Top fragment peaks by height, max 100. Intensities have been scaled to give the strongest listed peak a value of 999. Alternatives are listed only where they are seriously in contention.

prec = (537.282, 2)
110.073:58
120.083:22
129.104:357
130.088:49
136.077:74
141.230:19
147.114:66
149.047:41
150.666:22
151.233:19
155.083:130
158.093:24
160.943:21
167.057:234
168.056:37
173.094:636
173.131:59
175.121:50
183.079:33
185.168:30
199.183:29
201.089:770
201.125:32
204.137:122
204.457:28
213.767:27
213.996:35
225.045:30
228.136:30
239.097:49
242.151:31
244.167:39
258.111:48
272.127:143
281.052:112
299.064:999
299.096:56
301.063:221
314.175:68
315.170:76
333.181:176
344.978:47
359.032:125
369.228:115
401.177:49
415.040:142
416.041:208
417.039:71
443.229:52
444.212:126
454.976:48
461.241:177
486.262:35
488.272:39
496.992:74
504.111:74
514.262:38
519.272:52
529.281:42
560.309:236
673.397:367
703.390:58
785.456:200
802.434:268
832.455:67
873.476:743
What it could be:
- AEAELVQEGK (0.99)
Formula: C45H76N12O18; Explained intensity: 54%; Source protein: Caspase-14 (CASP14, P31944); Protein's organism: Homo sapiens; Measured neutral mass: 1072.549 Da; Order taken from the database: A1-E2
Fragment assignments:
* 147.114 = y1
* 204.137 = y2
* 333.181 = y3
* 461.241 = y4
* 560.309 = y5
* 673.397 = y6
* 802.434 = y7
* 873.476 = y8
* 201.089 = b2
* 272.127 = b3
* 514.262 = b5
* 129.104 = y1-H2O
* 130.088 = y1-NH3
* 315.170 = y3-H2O
* 443.229 = y4-H2O
* 444.212 = y4-NH3
* 183.079 = b2-H2O
* 173.094 = a2
* 486.262 = a5
* 228.136 = int(VQ)
* 258.111 = int(QE)
* 314.175 = int(AEL)

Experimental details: Material from Homo sapiens was analysed. Which fragmentation method? HCD.